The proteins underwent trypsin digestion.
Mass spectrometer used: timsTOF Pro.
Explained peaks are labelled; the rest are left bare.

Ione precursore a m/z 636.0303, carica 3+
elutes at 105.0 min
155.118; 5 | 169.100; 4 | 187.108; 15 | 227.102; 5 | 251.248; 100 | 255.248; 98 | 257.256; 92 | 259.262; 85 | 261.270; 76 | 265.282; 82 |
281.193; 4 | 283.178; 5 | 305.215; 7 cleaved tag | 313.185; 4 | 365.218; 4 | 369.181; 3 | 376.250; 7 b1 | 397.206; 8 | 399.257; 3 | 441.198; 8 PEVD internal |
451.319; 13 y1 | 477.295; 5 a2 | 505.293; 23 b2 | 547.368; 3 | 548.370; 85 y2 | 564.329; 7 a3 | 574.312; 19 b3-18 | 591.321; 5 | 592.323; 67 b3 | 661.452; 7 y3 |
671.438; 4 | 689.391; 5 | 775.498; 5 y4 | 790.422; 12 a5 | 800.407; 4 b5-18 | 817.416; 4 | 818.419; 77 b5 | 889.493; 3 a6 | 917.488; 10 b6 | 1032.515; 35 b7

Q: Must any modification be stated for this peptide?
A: Yes, specifically a TMTpro tag on the N-terminus and a TMTpro tag on K12.

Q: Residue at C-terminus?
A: The residue is lysine (K).

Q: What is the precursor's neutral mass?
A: Take the m/z, subtract 1.00728, multiply what remains by 3, and you get 1905.069 Da.

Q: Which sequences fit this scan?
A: (+304.21)-AESPEVDVNLPK(+304.21)
Confidence: 99%